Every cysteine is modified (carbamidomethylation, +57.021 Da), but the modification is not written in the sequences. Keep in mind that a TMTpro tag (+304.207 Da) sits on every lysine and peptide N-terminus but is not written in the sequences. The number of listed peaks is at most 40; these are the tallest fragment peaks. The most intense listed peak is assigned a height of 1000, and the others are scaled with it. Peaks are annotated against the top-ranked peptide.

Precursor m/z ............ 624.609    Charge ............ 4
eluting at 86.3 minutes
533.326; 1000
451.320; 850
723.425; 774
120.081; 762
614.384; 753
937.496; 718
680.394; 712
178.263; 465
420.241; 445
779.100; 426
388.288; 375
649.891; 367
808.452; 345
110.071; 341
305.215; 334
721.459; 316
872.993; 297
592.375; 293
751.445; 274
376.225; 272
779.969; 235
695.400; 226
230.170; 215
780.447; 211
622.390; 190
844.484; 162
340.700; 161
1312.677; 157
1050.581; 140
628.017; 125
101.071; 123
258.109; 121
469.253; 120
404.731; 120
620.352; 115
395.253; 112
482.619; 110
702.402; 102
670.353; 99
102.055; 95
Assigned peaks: imm. Q (101.07), imm. E (102.06), imm. H (110.07), imm. F (120.08), int QE (258.11), intact tag (305.22), y3++ (376.23), y4+++ (395.25), b1 (420.24), y1 (451.32), y6+++ (482.62), b2 (533.33), y4++ (592.38), y2 (614.38), parent-NH3++++ (620.35), b10+++ (628.02), y5++ (649.89), b3 (680.39), int FDK (695.40), y6++ (723.43), y3 (751.45), y7++ (779.97), b4 (808.45), y8++ (844.48), b9++ (872.99), b5 (937.50), b6 (1050.58), b8 (1312.68)
First choice: DIFQEIFDKHYK - 0.99
Elemental formula: C99[13C]21H182N20[15N]6O30; Calculated mass: 2494.4042 Da; Cleavages seen: 11 of 11; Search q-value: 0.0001; Species: Mus musculus; Neutral mass: 2494.407 Da

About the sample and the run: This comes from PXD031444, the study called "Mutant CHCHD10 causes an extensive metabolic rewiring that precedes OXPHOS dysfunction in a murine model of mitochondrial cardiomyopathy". The sample was obtained from Mus musculus. Recorded for this sample: material: heart. Proteins were cut into peptides with trypsin. The mass spectrometer used was Orbitrap Fusion Lumos, with HCD as the fragmentation method.